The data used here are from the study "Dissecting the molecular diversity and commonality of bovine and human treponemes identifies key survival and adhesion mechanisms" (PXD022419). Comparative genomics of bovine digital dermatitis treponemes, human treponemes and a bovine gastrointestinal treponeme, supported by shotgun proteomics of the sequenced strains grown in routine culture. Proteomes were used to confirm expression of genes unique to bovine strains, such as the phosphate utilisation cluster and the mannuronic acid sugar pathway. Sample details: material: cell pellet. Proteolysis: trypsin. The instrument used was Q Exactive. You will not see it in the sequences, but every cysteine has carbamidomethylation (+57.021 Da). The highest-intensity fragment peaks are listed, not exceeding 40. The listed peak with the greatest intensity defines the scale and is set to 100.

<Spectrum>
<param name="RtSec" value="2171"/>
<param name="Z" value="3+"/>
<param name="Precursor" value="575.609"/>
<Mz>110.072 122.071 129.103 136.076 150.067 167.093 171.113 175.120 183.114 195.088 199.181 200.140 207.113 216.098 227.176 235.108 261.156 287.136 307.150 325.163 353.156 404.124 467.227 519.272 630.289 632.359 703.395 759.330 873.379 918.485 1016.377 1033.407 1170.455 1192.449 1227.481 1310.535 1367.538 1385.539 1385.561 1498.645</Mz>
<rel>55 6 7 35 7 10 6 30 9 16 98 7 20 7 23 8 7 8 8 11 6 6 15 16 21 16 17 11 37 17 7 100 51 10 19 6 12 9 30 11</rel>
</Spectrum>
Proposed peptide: IIIGTGHCNEYYER 0.99
Chemical formula: C75H113N21O24S
Calculated monoisotopic mass: 1723.7988 Da
Explained intensity: 78%
Cleavages seen: 10 of 13
Precursor neutral mass: 1723.805 Da
What each peak is: {"175.120": "y1+", "467.227": "y3+", "630.289": "y4+", "759.330": "y5+", "873.379": "y6+", "1033.407": "y7+", "1170.455": "y8+", "1227.481": "y9+", "1385.561": "y11+", "1498.645": "y12+", "227.176": "b2+", "287.136": "y2-NH3+", "1016.377": "y7-NH3+", "1310.535": "y10-H2O+", "1367.538": "y11-H2O+", "199.181": "a2+", "167.093": "internal-GH-CO", "171.113": "internal-IG", "195.088": "internal-GH", "216.098": "internal-GTG", "353.156": "internal-GTGH", "404.124": "internal-CNE", "110.072": "immonium H", "136.076": "immonium Y"}